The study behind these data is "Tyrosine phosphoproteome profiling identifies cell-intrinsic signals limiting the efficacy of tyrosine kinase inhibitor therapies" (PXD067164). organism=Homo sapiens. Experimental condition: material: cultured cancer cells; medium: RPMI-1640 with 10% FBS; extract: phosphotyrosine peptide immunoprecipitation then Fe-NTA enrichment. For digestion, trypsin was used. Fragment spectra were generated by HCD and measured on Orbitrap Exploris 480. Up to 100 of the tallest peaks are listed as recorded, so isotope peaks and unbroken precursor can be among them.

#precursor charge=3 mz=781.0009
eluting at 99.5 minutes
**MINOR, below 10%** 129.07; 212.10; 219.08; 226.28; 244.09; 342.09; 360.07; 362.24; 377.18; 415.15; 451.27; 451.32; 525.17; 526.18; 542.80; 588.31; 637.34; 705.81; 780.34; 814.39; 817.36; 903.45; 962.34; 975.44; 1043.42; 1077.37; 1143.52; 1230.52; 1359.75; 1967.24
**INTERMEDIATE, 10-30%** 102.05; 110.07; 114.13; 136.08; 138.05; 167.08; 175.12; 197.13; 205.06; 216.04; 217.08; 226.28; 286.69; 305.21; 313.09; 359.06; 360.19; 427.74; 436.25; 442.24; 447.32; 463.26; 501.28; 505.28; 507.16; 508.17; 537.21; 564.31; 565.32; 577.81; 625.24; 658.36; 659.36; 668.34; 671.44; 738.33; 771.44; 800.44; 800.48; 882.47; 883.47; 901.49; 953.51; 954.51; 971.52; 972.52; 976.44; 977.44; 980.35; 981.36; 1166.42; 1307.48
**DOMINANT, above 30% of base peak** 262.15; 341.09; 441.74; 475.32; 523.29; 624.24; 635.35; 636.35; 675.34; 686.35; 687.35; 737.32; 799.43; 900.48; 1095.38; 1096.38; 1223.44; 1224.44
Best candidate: (tmtpro)-MSYLTAM(ox)GADY(ph)LSC(cam)DSR (0.99)
Formula: C88[13C]7H151N22[15N]2O36PS3
Error: +0.5 ppm
Share of listed intensity explained: 51%
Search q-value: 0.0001
From protein: Tight junction protein 2 (TJP2, Q9UDY2)
Protein's organism: Homo sapiens
Neutral mass: 2339.981 Da
Stretches of unproven order: none
Peak assignments:
mz,ion
686.35,b3
262.15,y2
624.24,y5
799.43,b4
523.29,b2
1223.44,y10
1096.38,y8 13C
1224.44,y10 13C
1095.38,y8
687.35,b3 13C
900.48,b5
737.32,y6
136.08,Y immonium
216.04,Y(ph) immonium
980.35,y7
800.44,b4 13C
658.36,a3
981.36,y7 13C
882.47,b5-H2O
537.21,y4
436.25,b1
738.33,y6 13C
505.28,b2-H2O
668.34,b3-H2O
771.44,a4
305.21,tag ion
1166.42,y9
625.24,y5 13C
175.12,y1
954.51,b6-H2O 13C
953.51,b6-H2O
971.52,b6
659.36,a3 13C
901.49,b5 13C
377.18,y3
244.09,internal GAD
962.34,y7-H2O
1077.37,y8-H2O